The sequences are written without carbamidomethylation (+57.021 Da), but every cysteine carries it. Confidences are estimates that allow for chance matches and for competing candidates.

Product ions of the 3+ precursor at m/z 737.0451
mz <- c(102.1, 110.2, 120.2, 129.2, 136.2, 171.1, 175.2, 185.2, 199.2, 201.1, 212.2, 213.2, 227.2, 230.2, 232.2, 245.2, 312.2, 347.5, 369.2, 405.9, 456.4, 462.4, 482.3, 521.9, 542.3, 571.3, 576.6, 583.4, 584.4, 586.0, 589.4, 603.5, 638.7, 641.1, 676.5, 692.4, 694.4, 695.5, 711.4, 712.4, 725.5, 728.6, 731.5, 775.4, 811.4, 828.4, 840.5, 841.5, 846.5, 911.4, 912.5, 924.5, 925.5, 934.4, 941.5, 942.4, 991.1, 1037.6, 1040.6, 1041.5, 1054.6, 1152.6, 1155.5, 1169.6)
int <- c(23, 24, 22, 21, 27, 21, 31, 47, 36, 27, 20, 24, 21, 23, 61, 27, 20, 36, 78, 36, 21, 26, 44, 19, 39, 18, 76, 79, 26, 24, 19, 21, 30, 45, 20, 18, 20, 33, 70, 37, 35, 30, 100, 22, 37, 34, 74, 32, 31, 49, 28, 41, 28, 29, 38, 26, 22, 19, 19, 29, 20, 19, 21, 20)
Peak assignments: imm H (110.2) | y1 (175.2) | y3(2+) (185.2) | b2 (230.2) | y2 (232.2) | y9(3+) (347.5) | y3 (369.2) | y8(2+) (456.4) | y4 (482.3) | y5 (583.4) | y5+i (584.4) | b12-H2O(2+) (676.5) | y6-NH3 or y18(3+) (694.4) | y6 (711.4) | y6+i (712.4) | b7-NH3 (811.4) | b7 (828.4) | y7 (840.5) | y7+i (841.5) | y8 (911.4) | y8+i (912.5) | b8-NH3 (924.5) | b8-NH3+i (925.5) | y16(2+) (934.4) | b8 (941.5) | b8+i (942.4) | b9-NH3 (1037.6) | y9 (1040.6) | y18(2+) (1041.5) | b9 (1054.6) | b10-NH3 (1152.6) | y10 (1155.5) | b10 (1169.6)
Putative IDs: {"QTLVRDDLLDEAEQTLHGR": "very strong, 99%"}
Elemental formula: C92H153N29O34 | Theoretical neutral mass: 2208.1135 Da | Precursor mass error: -0.0 ppm | Share of listed intensity explained: 56% | Backbone bonds with an ion: 15 of 18 | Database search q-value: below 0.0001 | Precursor neutral mass: 2208.113 Da | Order not shown by the fragments: V4-D7

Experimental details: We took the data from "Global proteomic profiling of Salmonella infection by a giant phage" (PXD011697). The sample was obtained from Salmonella phage SPN3US. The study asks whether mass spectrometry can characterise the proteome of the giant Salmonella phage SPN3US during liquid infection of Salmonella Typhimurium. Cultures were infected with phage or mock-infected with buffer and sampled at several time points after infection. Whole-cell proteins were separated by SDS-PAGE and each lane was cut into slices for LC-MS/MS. Recorded for this sample: material: cells; medium: M9CA medium with glucose. The digest was prepared with trypsin. Mass spectrometer: Orbitrap Fusion Lumos. MS2 resolution: low (0.5 m/z tolerance).